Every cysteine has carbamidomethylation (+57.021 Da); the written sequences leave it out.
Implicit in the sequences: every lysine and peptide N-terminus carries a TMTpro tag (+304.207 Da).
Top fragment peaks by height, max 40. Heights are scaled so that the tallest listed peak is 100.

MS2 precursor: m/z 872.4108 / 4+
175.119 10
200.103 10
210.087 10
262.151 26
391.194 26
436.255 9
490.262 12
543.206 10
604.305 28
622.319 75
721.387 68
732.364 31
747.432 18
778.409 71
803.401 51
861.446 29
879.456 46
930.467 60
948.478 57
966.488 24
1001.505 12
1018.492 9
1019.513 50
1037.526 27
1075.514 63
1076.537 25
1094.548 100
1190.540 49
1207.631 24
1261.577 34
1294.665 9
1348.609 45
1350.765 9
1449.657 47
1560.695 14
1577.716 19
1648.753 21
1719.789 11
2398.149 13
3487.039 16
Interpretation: MADVGTSAGISETDGAAAQTSADGSQAQNVESR
Assignment confidence: 99%
PTMs: only the fixed ones | Formula: C132[13C]7H229N41[15N]2O59S | Theoretical neutral mass: 3485.6137 Da | Matched intensity: 88% | Bonds covered: 26 of 32 | Protein match: Melanoma-associated antigen D1 (Maged1, Q9ES73) | Position in protein: 206-238 | Taxon: Rattus norvegicus | Observed mass: 3485.614 Da
Peaks accounted for: y1 175.119; y2 262.151; y3 391.194; y4 490.262; y5 604.305; y6 732.364; y7 803.401; y9 1018.492; y10 1075.514; y11 1190.540; y12 1261.577; y13 1348.609; y14 1449.657; y15 1577.716; y16 1648.753; y17 1719.789; b1 436.255; b3 622.319; b4 721.387; b5 778.409; b6 879.456; b7 966.488; b8 1037.526; b9 1094.548; b10 1207.631; b11 1294.665; y15-NH3 1560.695; b6-H2O 861.446; b7-H2O 948.478; b8-H2O 1019.513; b9-H2O 1076.537; internal AQ 200.103

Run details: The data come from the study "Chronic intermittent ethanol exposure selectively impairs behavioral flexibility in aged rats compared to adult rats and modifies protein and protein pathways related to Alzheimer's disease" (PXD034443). Source organism: Rattus norvegicus. Conditions of this sample: material: hippocampus; time: young adult (8 weeks old at start); tmt mix: ethanol gavage and water gavage rats; fraction: 10. Digestion protease: trypsin. The instrument used was Q Exactive HF.